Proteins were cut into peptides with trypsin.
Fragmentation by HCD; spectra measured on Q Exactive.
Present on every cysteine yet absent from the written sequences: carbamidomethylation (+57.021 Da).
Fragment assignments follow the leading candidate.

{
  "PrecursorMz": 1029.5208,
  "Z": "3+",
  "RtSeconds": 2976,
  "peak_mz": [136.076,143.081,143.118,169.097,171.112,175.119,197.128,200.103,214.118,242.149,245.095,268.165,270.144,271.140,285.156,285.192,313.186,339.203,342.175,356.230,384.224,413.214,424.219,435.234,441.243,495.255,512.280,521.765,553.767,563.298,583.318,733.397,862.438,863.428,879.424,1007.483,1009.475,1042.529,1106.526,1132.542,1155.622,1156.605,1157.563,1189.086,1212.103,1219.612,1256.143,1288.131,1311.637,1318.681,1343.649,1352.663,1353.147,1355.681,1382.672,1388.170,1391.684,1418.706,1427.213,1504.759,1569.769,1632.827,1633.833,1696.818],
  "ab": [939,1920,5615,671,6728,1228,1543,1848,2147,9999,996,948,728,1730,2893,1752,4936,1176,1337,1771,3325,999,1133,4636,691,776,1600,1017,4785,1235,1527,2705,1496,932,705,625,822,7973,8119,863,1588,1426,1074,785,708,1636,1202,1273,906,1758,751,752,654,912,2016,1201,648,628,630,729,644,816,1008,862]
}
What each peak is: 242.149 [b3] | 1106.526 [y9] | 1042.529 [y9-CH4SO] | 171.112 [b2] | 143.118 [a2] | 313.186 [b4] | 553.767 [y9++] | 435.234 [y3] | 384.224 [b5] | 733.397 [y6] | 214.118 [internal AAA] | 1382.672 [y11] | 143.081 [internal AA] | 200.103 [internal AQ] | 356.230 [a5] | 1318.681 [y11-CH4SO] | 285.192 [a4] | 271.140 [internal AAQ] | 1219.612 [y10] | 512.280 [b6] | 583.318 [b7] | 862.438 [y7] | 342.175 [internal AAAQ] | 1288.131 [y23++] | 563.298 [y4] | 175.119 [y1] | 339.203 [internal LQP] | 521.765 [y9-CH4SO++] | 1633.833 [y15-CH4SO 13C] | 245.095 [internal PM(ox)] | 136.076 [Y immonium] | 1696.818 [y15] | 1009.475 [y8] | 1632.827 [y15-CH4SO] | 495.255 [b6-NH3] | 1343.649 [y24-NH3++] | 441.243 [internal QAQL]
Peptide: AVAAAQAQLNSVEHGASVYLPM(ox)EGLQPYR
P(correct): 0.99
Chemical formula: C135H212N38O43S; Calculated mass: 3085.5291 Da; Precursor mass error: +3.7 ppm; Explained intensity: 78%; Cleavages seen: 16 of 28; Stretches of unproven order: A1-V2, Q8-H14, G15-V18, G24-L25, P27-Y28